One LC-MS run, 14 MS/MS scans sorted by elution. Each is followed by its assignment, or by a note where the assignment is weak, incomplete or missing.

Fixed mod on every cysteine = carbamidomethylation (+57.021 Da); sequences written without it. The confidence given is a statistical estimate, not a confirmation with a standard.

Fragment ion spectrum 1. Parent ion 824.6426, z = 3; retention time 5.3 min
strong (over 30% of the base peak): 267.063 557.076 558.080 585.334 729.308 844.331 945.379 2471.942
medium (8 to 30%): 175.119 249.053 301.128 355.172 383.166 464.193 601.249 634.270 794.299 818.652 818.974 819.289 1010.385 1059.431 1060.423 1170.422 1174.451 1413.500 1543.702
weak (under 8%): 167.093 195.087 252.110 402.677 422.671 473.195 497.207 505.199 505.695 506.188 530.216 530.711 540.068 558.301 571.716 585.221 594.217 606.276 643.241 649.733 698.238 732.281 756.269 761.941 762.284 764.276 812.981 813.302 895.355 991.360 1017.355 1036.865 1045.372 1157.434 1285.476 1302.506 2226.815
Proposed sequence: STGHGGHCTN[Deamidated]CQDNTDGAHCER
Probability correct: 0.90
Alternatives: STGHGGHCTNCQ[Deamidated]DNTDGAHCER (prob. 0.05)
The fragments leave the site open.
Mass error: +1.1 ppm
Bond coverage: 16 of 21
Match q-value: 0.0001
Residues the ladder does not order: S1-G3, G17-A18, C20-E21
Peaks accounted for (first sequence): 729.308 (y6), 844.331 (y7), 945.379 (y8), 818.974 (parent-NH3+++), 1413.500 (b13), 464.193 (y3), 601.249 (y4), 1174.451 (y10), 1059.431 (y9), 1170.422 (b11), 634.270 (b7), 301.128 (y4++), 383.166 (b4), 1010.385 (b10), 794.299 (b8), 818.652 (parent-H2O+++), 355.172 (a4), 175.119 (y1), 2226.815 (y19), 1045.372 (y18++), 1036.865 (y18-NH3++), 505.695 (b10++), 764.276 (b14++), 649.733 (b12++), 473.195 (y8++), 497.207 (b6), 195.087 (internal GH), 643.241 (y11-NH3++), 698.238 (b13-H2O++), 167.093 (internal GH-CO), 606.276 (a7), 895.355 (b9), 1285.476 (y11-NH3), 1302.506 (y11), 1157.434 (y10-NH3), 252.110 (internal GHG), 530.216 (y9++), 422.671 (y7++)

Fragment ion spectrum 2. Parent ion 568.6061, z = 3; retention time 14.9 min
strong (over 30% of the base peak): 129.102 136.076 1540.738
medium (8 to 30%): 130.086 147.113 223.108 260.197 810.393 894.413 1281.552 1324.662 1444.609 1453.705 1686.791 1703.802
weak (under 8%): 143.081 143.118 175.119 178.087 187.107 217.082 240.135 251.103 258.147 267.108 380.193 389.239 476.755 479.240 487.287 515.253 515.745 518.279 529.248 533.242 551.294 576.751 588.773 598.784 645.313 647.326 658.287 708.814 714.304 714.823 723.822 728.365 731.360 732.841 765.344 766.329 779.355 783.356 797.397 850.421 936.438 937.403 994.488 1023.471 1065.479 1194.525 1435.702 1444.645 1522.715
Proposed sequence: YSEKEDK[Methyl]YEEEIK
Probability correct: 0.40
Alternatives: YSEKE[Methyl]DKYEEEIK (prob. 0.20); YSEKED[Methyl]KYEEEIK (prob. 0.15); YSEK[Methyl]EDKYEEEIK (prob. 0.10)
The fragments leave the site open.
Peaks accounted for (first sequence): 136.076 (imm. Y), 1540.738 (y12), 129.102 (y1-H2O), 147.113 (y1), 1703.802 (parent), 130.086 (y1-NH3), 260.197 (y2), 1444.609 (b11), 1453.705 (y11), 1324.662 (y10), 223.108 (a2), 894.413 (b7), 810.393 (y6), 1435.702 (y11-H2O), 647.326 (y5), 1522.715 (y12-H2O), 658.287 (b10++), 779.355 (b12++), 240.135 (internal EK-H2O), 518.279 (y4), 251.103 (b2), 476.755 (y7++), 529.248 (b8++), 389.239 (y3), 217.082 (internal SE), 598.784 (y9++), 258.147 (internal EK), 714.304 (b11-NH3++)

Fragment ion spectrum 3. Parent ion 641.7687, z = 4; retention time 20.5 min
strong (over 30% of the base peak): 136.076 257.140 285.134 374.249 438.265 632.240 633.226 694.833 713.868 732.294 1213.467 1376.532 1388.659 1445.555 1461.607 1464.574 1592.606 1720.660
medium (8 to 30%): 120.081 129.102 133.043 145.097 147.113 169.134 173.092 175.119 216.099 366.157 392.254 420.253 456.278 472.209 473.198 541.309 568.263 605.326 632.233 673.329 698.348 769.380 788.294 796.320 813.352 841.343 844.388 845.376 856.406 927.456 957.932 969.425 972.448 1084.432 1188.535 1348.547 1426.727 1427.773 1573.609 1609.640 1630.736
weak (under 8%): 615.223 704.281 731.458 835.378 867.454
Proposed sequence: HFATSCHQDEYSQ[Deamidated]QIVCHCR
Probability correct: 0.75
Alternatives: HFATSCHQDEYSQQ[Deamidated]IVCHCR (prob. 0.15)
The fragments leave the site open.
Peaks accounted for (first sequence): 1213.467 (b10), 732.294 (b12++), 1376.532 (b11), 632.240 (y4), 1720.660 (b14), 1445.555 (b12-H2O), 1592.606 (b13), 285.134 (b2), 136.076 (imm. Y), 257.140 (a2), 1084.432 (b9), 844.388 (y6), 120.081 (imm. F), 472.209 (y3), 972.448 (y7), 175.119 (y1), 1188.535 (y9), 145.097 (internal AT-CO), 133.043 (imm. C(cam)), 841.343 (b7), 366.157 (y5++), 173.092 (internal AT), 788.294 (b13-NH3++), 704.281 (b6)

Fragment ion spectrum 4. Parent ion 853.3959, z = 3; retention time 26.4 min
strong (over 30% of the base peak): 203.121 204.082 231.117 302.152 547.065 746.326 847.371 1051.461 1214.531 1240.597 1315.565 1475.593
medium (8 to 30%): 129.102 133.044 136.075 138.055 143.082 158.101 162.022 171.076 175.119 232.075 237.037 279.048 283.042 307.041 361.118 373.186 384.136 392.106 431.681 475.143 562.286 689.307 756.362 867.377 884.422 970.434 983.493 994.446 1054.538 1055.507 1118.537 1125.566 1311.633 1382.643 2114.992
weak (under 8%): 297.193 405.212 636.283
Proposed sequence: MVAAATNNLCEAAN[Deamidated]AAVQGHASQEK with an M+1 precursor
Probability correct: 0.55
Alternatives: MVAAATNN[Deamidated]LCEAAN[Deamidated]AAVQGHASQEK (prob. 0.15); MVAAATN[Deamidated]NLCEAAN[Deamidated]AAVQGHASQEK (prob. 0.15)
Peaks accounted for (first sequence): 203.121 (a2), 1240.597 (y12), 302.152 (b3), 231.117 (b2), 756.362 (y7), 1311.633 (y13), 133.044 (imm. C(cam)), 1054.538 (y10), 1125.566 (y11), 884.422 (y8), 129.102 (y1-H2O), 373.186 (b4), 983.493 (y9), 361.118 (internal CEA), 562.286 (y5)

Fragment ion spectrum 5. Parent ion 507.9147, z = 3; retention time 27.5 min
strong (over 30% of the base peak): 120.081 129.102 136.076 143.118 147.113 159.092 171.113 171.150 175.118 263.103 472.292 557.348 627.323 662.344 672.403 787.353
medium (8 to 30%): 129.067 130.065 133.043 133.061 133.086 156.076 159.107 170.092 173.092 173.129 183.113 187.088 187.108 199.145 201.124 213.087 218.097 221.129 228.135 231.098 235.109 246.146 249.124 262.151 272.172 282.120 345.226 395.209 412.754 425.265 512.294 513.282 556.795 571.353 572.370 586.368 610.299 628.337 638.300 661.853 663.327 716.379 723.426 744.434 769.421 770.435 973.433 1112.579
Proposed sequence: KTFTAWCN[Deamidated]SHLR
Probability correct: 0.95
Mass error: +1.9 ppm
Bond coverage: 6 of 11
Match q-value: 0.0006
Residues the ladder does not order: K1-A5, H10-L11
Peaks accounted for: 159.092 (imm. W), 120.081 (imm. F), 627.323 (y5), 175.118 (y1), 787.353 (y6), 512.294 (y4), 973.433 (y7), 133.043 (imm. C(cam)), 425.265 (y3), 610.299 (y5-NH3)

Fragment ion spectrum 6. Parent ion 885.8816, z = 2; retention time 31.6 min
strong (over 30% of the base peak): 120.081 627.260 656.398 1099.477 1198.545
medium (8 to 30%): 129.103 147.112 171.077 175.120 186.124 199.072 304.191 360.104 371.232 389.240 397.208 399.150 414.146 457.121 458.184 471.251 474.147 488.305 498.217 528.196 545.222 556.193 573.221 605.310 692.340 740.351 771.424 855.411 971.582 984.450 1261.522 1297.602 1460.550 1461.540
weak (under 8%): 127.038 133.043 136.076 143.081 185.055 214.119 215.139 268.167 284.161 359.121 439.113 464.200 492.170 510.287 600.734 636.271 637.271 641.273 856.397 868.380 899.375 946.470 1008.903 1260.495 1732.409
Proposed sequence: DN[Deamidated]ENVVN[Deamidated]EYSSELEK
Probability correct: 0.95
Mass error: +0.4 ppm
Bond coverage: 10 of 14
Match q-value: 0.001
Residues the ladder does not order: D1-E3, S11-E12, L13-E14
Peaks accounted for: 1198.545 (y10), 1099.477 (y9), 389.240 (y3), 573.221 (b5), 855.411 (y7), 458.184 (internal N[Deamidated]ENV), 984.450 (y8), 692.340 (y6), 474.147 (b4), 371.232 (y3-H2O), 129.103 (y1-H2O), 556.193 (b5-NH3), 545.222 (a5), 1297.602 (y11), 605.310 (y5), 360.104 (b3), 147.112 (y1), 457.121 (b4-NH3), 136.076 (imm. Y), 359.121 (internal N[Deamidated]EN)

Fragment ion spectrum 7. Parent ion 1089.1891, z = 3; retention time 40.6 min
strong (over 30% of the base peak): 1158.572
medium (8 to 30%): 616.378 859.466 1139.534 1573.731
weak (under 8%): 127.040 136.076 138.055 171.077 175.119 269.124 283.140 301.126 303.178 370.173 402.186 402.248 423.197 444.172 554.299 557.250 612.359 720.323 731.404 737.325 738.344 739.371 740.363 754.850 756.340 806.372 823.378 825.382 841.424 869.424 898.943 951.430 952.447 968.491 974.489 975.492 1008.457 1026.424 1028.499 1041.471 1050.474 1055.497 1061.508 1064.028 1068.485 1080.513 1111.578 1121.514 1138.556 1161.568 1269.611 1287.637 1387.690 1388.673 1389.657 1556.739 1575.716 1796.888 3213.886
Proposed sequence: ISN[Deamidated]SATYSGSVAPANSALGQTQ[Deamidated]PSDQDTLVQR
Probability correct: 0.75
Peaks accounted for: 1158.572 (y10), 1139.534 (b12), 1573.731 (y14), 616.378 (y5), 859.466 (y7), 1050.474 (b11-H2O), 175.119 (y1), 1388.673 (y12), 283.140 (internal PAN), 1387.690 (y27-H2O++), 1064.028 (y20++), 303.178 (y2), 1269.611 (y11-H2O), 1061.508 (y9), 1287.637 (y11), 1121.514 (b12-H2O), 731.404 (y6), 738.344 (b7), 402.248 (y3), 720.323 (b7-H2O), 1556.739 (y14-NH3), 1068.485 (b11), 136.076 (imm. Y), 557.250 (b6-H2O), 1055.497 (y20-NH3++), 370.173 (internal PANS), 974.489 (y8)

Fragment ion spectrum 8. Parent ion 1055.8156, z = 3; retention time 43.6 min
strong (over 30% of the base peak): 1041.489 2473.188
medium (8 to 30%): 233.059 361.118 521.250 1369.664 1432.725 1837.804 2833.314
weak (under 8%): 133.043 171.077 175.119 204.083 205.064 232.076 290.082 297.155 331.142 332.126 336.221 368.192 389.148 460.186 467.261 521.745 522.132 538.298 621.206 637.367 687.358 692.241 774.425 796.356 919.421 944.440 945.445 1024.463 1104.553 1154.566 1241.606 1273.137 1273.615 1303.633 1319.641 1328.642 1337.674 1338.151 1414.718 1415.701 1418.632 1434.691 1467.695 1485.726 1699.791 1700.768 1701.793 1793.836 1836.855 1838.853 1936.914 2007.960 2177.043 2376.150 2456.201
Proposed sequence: CAVCEAPAQAVAVHSQ[Deamidated]DQSIPPCPQTWR with an M+1 precursor
Probability correct: 0.20
Alternatives: CAVCEAPAQ[Deamidated]AVAVHSQ[Deamidated]DQSIPPCPQTWR (prob. 0.15)
The 1 Da shift has two readings: isotope or deamidation.
Peaks accounted for (first sequence): 1041.489 (y8), 521.250 (y8++), 361.118 (internal CEA), 1369.664 (y11), 1837.804 (y15), 232.076 (b2), 1241.606 (y10), 1273.137 (y23++), 290.082 (internal CE), 1700.768 (y14), 1154.566 (y9), 538.298 (internal PAQAVA), 331.142 (b3), 2456.201 (y22-H2O), 1024.463 (y8-NH3), 687.358 (y5), 133.043 (a1), 919.421 (y15++), 175.119 (y1), 2007.960 (y17), 945.445 (y7 isotope), 944.440 (y7), 389.148 (internal VCE), 204.083 (a2), 1936.914 (y16), 297.155 (internal PAQ), 368.192 (internal APAQ), 460.186 (internal AVCE), 1467.695 (y12-NH3), 467.261 (internal PAQAV), 1328.642 (y24-H2O++)

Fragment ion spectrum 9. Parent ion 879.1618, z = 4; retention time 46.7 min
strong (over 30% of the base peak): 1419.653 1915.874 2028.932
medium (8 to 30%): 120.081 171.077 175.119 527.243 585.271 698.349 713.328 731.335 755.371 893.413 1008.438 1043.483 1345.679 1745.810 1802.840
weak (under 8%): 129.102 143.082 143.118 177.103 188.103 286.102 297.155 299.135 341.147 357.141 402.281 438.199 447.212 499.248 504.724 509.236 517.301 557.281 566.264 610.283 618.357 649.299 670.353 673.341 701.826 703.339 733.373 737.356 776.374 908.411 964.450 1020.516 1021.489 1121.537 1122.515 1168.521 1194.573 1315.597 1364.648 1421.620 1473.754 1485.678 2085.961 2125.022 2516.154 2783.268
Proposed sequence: GFP[Oxidation]GDAGLP[Oxidation]GPP[Oxidation]GFLGP[Oxidation]P[Oxidation]GPAGTP[Oxidation]GQIDCDTDVKR
Probability correct: 0.60
Peaks accounted for: 2028.932 (y19), 1419.653 (y12), 1915.874 (y18), 1008.438 (y8), 1043.483 (y20++), 893.413 (y7), 731.335 (b8), 120.081 (imm. F), 1745.810 (y16), 171.077 (internal P[Oxidation]G), 1802.840 (y17), 713.328 (b8-H2O), 175.119 (y1), 527.243 (internal P[Oxidation]GQID), 703.339 (a8), 286.102 (internal P[Oxidation]GD), 143.082 (internal P[Oxidation]G-CO), 1315.597 (b14), 2516.154 (y24), 733.373 (y6), 299.135 (internal P[Oxidation]GQ), 618.357 (y5), 1121.537 (y9), 2783.268 (y27), 2085.961 (y20), 504.724 (y8++), 402.281 (y3), 447.212 (y7++), 509.236 (internal P[Oxidation]P[Oxidation]GPAG), 517.301 (y4), 438.199 (y7-H2O++), 357.141 (internal P[Oxidation]GDA), 177.103 (a2), 1168.521 (b13), 701.826 (y12-NH3++), 341.147 (internal GP[Oxidation]P[Oxidation]G), 1485.678 (b16)

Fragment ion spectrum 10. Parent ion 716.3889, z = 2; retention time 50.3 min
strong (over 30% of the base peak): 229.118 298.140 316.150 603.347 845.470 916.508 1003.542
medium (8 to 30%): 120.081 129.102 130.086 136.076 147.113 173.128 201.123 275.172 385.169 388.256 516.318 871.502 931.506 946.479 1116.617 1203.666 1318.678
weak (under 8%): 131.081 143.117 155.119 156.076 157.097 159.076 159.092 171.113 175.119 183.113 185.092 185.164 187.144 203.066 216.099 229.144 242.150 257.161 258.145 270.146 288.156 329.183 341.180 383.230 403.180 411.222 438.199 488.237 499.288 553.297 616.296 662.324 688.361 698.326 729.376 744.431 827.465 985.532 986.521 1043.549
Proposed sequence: IDSLSAQ[Deamidated]LSQLQK
Probability correct: 0.98
Mass error: +1.1 ppm
Bond coverage: 11 of 12
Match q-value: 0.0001
Residues the ladder does not order: Q7-L8
Peaks accounted for: 1003.542 (y9), 916.508 (y8), 316.150 (b3), 229.118 (b2), 298.140 (b3-H2O), 845.470 (y7), 603.347 (y5), 201.123 (a2), 1318.678 (y12), 388.256 (y3), 147.113 (y1), 129.102 (y1-H2O), 1203.666 (y11), 1116.617 (y10), 516.318 (y4), 275.172 (y2), 130.086 (y1-NH3), 258.145 (y2-NH3), 159.076 (internal SA), 216.099 (internal SQ), 203.066 (internal DS), 288.156 (a3), 986.521 (y9-NH3), 411.222 (b4-H2O), 329.183 (internal LSQ), 257.161 (y2-H2O), 985.532 (y9-H2O), 242.150 (internal QL), 131.081 (internal SA-CO), 403.180 (internal DSLS), 827.465 (y7-H2O), 499.288 (y4-NH3)

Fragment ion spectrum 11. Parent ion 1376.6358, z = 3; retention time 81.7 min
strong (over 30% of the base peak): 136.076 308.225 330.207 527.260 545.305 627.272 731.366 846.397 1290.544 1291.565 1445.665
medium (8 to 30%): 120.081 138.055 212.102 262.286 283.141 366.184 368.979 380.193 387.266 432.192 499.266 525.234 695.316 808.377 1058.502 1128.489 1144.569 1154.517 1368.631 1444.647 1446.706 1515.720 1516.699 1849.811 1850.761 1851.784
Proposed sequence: QYGGAPGGPAFPGQTQ[Deamidated]DPLYGYFAAVAGQ[Deamidated]DGQIDADELQR
Probability correct: 0.25
Alternatives: QYGGAPGGPAFPGQ[Deamidated]TQDPLYGYFAAVAGQ[Deamidated]DGQIDADELQR (prob. 0.15); Q[Deamidated]YGGAPGGPAFPGQTQDPLYGYFAAVAGQ[Deamidated]DGQIDADELQR (prob. 0.05); QYGGAPGGPAFPGQ[Deamidated]TQ[Deamidated]DPLYGYFAAVAGQDGQIDADELQR (prob. 0.05)
The fragments leave the site open.
Peaks accounted for (first sequence): 136.076 (imm. Y), 527.260 (internal PGGPAF), 846.397 (y7), 731.366 (y6), 545.305 (y4), 1445.665 (y13), 1516.699 (y14), 1144.569 (y10), 380.193 (internal PGGPA), 1368.631 (b15-H2O), 366.184 (y6++), 212.102 (internal PGG), 283.141 (internal PGQ), 808.377 (y15++), 120.081 (imm. F)

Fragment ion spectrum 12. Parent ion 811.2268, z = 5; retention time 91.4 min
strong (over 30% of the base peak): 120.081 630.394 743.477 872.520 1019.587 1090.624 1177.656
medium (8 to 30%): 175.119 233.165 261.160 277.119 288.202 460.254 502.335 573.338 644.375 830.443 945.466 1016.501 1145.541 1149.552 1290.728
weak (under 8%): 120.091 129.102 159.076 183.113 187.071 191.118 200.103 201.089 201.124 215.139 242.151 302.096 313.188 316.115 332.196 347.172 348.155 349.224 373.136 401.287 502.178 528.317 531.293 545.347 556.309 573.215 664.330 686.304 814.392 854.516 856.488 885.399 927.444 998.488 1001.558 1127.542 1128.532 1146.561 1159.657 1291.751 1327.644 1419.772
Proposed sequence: not identified

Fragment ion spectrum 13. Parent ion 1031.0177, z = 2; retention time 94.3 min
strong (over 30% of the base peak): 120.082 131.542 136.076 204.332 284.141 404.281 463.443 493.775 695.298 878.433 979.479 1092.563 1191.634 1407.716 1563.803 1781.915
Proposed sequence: DVPWGVDSLITLAFQ[Deamidated]DQR
Probability correct: 0.45
Alternatives: DVPWGVDSLITLAFQDQ[Deamidated]R (prob. 0.40)
The fragments leave the site open.
Peaks accounted for (first sequence): 1563.803 (y14), 1092.563 (y9), 120.082 (imm. F), 1407.716 (y12), 979.479 (y8), 878.433 (y7)

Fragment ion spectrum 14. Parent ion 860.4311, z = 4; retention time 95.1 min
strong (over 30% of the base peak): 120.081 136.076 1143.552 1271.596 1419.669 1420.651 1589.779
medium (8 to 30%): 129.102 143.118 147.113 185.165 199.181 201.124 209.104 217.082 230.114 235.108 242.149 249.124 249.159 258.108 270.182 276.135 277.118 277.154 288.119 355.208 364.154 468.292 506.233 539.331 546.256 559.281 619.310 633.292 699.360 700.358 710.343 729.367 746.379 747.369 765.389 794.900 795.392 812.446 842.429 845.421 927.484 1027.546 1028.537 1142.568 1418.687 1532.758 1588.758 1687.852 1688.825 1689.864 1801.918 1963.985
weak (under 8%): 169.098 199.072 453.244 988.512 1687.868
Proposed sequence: FQ[Deamidated]SAAIGALQEASEAYLVGLFEDTNLCAIHAK
Probability correct: 0.95
Mass error: +4.1 ppm
Bond coverage: 19 of 31
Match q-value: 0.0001
Residues the ladder does not order: F1-Q2, G7-A8, L9-Q10, E11-A15, Y16-L17, G19-L20, T24-N25, H30-A31
Peaks accounted for: 120.081 (imm. F), 1271.596 (y11), 136.076 (imm. Y), 355.208 (y3), 1963.985 (y17), 1687.852 (y15), 1588.758 (y14), 1418.687 (y12), 747.369 (b8), 242.149 (internal LQ), 277.118 (b2), 258.108 (internal QE), 249.124 (a2), 619.310 (b6), 129.102 (y1-H2O), 842.429 (b9-H2O), 794.900 (y14++), 539.331 (y5), 288.119 (internal Q[Deamidated]SA), 812.446 (y7), 468.292 (y4), 217.082 (internal Q[Deamidated]S), 729.367 (b8-H2O), 1142.568 (y10), 230.114 (internal SAA), 1027.546 (y9), 506.233 (b5), 699.360 (y6), 201.124 (y2-NH3), 249.159 (internal YL-CO), 147.113 (y1), 235.108 (internal AY), 270.182 (internal LVG), 209.104 (internal HA), 277.154 (internal YL), 364.154 (b3), 199.072 (internal Q[Deamidated]S-H2O), 988.512 (b10)

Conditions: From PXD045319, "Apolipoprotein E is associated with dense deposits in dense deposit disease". The biological material was derived from Homo sapiens. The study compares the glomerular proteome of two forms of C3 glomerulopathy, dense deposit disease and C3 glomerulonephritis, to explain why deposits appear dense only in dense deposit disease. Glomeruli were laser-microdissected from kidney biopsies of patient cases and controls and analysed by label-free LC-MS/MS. Conditions of this sample: material: laser-microdissected glomeruli (FFPE kidney biopsy). Peptides were produced with trypsin as the protease.